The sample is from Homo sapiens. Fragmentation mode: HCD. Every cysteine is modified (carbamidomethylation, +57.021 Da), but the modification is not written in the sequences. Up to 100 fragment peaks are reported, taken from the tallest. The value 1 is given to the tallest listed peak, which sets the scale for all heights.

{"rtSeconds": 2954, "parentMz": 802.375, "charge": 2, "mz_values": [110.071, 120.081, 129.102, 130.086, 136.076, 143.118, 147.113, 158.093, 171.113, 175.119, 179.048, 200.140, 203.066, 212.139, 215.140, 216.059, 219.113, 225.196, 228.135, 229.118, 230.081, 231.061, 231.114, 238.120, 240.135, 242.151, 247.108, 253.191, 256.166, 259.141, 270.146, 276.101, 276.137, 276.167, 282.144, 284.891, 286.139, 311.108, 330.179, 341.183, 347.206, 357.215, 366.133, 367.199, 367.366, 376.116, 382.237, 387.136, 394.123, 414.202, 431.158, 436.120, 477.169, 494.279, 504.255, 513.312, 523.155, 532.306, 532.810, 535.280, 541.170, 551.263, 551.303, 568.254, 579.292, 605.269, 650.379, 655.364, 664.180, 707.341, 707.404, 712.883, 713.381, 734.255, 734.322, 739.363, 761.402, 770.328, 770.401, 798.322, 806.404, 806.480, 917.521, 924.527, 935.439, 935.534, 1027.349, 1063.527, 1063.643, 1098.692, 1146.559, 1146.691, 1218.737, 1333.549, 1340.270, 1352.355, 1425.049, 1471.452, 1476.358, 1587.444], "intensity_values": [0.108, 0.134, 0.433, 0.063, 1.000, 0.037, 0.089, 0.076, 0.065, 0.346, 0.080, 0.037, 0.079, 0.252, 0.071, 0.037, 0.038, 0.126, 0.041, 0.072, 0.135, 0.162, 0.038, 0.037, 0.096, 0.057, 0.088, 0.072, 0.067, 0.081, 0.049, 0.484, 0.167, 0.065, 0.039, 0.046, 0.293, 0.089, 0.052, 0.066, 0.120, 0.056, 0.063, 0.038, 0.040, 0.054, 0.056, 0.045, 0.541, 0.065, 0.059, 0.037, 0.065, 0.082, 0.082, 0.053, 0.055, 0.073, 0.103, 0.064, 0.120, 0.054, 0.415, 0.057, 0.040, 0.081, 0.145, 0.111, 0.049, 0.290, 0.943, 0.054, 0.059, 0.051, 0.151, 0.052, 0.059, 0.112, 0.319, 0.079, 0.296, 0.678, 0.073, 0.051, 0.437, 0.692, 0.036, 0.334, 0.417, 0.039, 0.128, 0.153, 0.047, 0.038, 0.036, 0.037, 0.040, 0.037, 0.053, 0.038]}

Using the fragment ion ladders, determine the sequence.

With a charge of 2+, the precursor at m/z 802.375 amounts to 1602.735 Da as a neutral molecule.

Here is the y series, read from the C-terminus and starting from water plus a proton (19.018):
y1 175.119: +156.101 = R
y2 276.167: +101.048 = T
y3 347.206: +71.039 = A
y4 494.279: +147.073 = F
y5 551.303: +57.024 = G
Gap from the last y ion to MH+: 1052.44 = unidentified residues

In the b series, reading runs from the N-terminus and begins at a proton (1.007):
b2 231.061: +230.054 = a mass that would fit D + D
b3 394.123: +163.062 = Y
b4 541.170: +147.047 = M(+15.99)

Joining the ladders at b 541.170 and y 551.303: 512.28 = unidentified residues

That gives <230.054>YM[+15.9949]<512.28>GFATR; these steps do not settle the rest.

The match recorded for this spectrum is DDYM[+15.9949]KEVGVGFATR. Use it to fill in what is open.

- DD: calculated 230.054, observed 230.054
- KEVGV: calculated 512.296, observed 512.28
The peptide's calculated mass is 1602.735 Da.

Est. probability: 99%
Fragment matches:
mz,ion
136.076,immonium Y
394.123,b3
551.303,y5
175.119,y1
286.139,internal EVG
276.137,internal GFA
231.061,b2
120.081,immonium F
347.206,y3
541.170,b4
504.255,internal M[+15.9949]KEV
494.279,y4
259.141,y2-NH3
203.066,a2
158.093,y1-NH3
532.306,y10++
256.166,internal VGV
276.167,y2
366.133,a3
357.215,internal KEV
523.155,b4-H2O
376.116,b3-H2O
330.179,y3-NH3